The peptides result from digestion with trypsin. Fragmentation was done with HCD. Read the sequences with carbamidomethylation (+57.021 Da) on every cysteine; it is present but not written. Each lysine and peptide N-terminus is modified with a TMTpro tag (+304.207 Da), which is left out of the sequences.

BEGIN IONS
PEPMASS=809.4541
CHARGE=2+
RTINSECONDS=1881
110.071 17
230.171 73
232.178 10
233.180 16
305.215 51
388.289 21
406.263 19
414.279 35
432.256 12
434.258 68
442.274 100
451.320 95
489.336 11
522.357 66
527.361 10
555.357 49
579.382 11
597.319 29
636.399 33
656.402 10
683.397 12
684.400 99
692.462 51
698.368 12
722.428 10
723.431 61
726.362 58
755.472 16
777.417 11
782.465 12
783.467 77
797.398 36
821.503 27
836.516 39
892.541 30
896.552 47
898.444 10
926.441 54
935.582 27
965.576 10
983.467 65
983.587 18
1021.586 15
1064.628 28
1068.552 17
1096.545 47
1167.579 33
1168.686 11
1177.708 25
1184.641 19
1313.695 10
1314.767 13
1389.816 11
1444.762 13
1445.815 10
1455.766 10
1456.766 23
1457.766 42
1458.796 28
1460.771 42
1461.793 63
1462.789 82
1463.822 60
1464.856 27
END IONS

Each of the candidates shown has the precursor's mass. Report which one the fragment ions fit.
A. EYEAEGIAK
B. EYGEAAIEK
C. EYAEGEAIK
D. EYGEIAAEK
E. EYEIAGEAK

The answer is EYEAEGIAK, option A.

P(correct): 0.99
What each peak is: 305.215 = intact tag, 406.263 = a1, 434.258 = b1, 451.320 = y1, 522.357 = y2, 597.319 = b2, 692.462 = y4, 698.368 = a3, 726.362 = b3, 797.398 = b4, 821.503 = y5, 892.541 = y6, 898.444 = a5, 926.441 = b5, 983.467 = b6, 1021.586 = y7, 1068.552 = a7, 1096.545 = b7, 1167.579 = b8, 1184.641 = y8